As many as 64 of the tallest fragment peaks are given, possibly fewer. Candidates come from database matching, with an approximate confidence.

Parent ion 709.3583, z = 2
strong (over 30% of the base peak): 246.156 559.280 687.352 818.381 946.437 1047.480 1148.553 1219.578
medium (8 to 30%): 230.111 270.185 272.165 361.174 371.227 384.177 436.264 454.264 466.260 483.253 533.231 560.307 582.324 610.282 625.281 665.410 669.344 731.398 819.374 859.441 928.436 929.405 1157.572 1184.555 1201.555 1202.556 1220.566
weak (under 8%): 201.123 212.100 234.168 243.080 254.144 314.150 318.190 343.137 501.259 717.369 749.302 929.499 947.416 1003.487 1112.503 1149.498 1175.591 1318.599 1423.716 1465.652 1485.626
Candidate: VVATTQMQPTDAR, secure, 99%
Modified residues: none
Chemical formula: C58H100N18O21S
Monoisotopic mass: 1416.7031 Da
Precursor error: -0.8 ppm
Share of listed intensity explained: 72%
Bond coverage: 8 of 12
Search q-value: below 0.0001
Residues whose order the peaks leave open: P9-D11, A12-R13
Matched peaks: y2 = 246.156; y5 = 559.280; y6 = 687.352; y7 = 818.381; y8 = 946.437; y9 = 1047.480; y10 = 1148.553; y11 = 1219.578; y11²⁺ = 610.282; b3 = 270.185; b4 = 371.227; b8 = 859.441; y6-H2O = 669.344; y8-H2O = 928.436; y8-NH3 = 929.405; y11-H2O = 1201.555; y11-NH3 = 1202.556; b5-H2O = 454.264; b6-H2O = 582.324; internal TQ = 230.111

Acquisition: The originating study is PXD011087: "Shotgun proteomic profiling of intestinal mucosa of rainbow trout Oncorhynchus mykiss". Sample: Oncorhynchus mykiss. Sample details: material: posterior intestinal mucosa; treatment: Yersinia ruckeri biotype 1 (CSF007-82) bath exposure; time: 3 days post exposure; extract: FASP tryptic digest. Digestion was done with trypsin. Acquisition was done on TripleTOF 5600.